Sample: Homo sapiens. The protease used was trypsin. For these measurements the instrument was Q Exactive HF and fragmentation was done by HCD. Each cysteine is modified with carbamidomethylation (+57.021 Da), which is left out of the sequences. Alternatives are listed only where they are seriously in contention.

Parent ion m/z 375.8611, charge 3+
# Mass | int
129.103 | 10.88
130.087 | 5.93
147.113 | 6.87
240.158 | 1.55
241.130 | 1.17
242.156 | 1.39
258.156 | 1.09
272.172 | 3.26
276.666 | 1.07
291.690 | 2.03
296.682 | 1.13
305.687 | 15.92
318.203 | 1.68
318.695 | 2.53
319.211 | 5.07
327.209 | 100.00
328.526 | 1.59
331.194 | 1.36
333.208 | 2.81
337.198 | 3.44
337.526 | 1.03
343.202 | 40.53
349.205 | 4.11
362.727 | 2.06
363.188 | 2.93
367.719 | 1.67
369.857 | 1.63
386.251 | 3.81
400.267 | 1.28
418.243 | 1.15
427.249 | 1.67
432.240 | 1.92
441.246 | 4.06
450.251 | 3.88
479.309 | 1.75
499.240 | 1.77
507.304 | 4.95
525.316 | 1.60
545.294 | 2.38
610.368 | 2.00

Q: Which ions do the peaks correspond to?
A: 343.20 (p-98^3); 129.10 (y1-18); 147.11 (y1); 130.09 (y1-17); 441.25 (b8-98^2); 386.25 (b3); 363.19 (y3); 333.21 (b6-98^2); 545.29 (y5-98); 369.86 (p-18^3); 242.16 (b4^2); 241.13 (b2-17); 258.16 (b2); 276.67 (b5-98^2)

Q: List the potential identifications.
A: TRKPS[Phospho]LSEK
Match confidence: high

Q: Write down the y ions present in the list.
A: y1 and y3.